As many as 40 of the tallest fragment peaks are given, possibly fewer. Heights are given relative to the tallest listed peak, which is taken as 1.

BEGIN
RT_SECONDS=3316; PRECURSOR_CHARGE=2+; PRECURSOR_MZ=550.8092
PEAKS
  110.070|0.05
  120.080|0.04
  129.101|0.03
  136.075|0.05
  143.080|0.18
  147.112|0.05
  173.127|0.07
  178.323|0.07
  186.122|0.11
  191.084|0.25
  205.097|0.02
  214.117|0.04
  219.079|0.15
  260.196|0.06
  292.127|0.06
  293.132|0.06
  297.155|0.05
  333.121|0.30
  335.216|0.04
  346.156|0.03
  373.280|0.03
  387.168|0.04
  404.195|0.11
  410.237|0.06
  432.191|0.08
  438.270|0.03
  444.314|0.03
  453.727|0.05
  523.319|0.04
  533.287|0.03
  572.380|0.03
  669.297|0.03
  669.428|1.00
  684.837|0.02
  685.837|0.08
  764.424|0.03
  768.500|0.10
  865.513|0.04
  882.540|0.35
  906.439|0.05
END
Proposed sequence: SMNVPQAILK
Est. probability: 0.99
Monoisotopic mass: 1099.6060 Da | Precursor mass error: -1.9 ppm | Explained intensity: 75% | Bonds covered: 8 of 9 | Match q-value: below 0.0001 | Measured neutral mass: 1099.604 Da | Specificity: one end was not made by the enzyme | Stretches of unproven order: S1-M2
Assignments:
| m/z | ion |
|---|---|
| 129.101 | y1-H2O |
| 147.112 | y1 |
| 186.122 | internal NV-CO |
| 191.084 | a2 |
| 214.117 | internal NV |
| 219.079 | b2 |
| 260.196 | y2 |
| 297.155 | internal PQA |
| 333.121 | b3 |
| 335.216 | y6++ |
| 373.280 | y3 |
| 404.195 | a4 |
| 410.237 | internal PQAI |
| 432.191 | b4 |
| 444.314 | y4 |
| 523.319 | internal PQAIL |
| 572.380 | y5 |
| 669.428 | y6 |
| 768.500 | y7 |
| 865.513 | y8-NH3 |
| 882.540 | y8 |

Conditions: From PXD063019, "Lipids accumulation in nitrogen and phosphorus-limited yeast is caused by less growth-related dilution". The study's record names Yarrowia lipolytica and Rhodotorula toruloides. The peptides come from proteins digested with trypsin. Spectra were acquired by HCD fragmentation.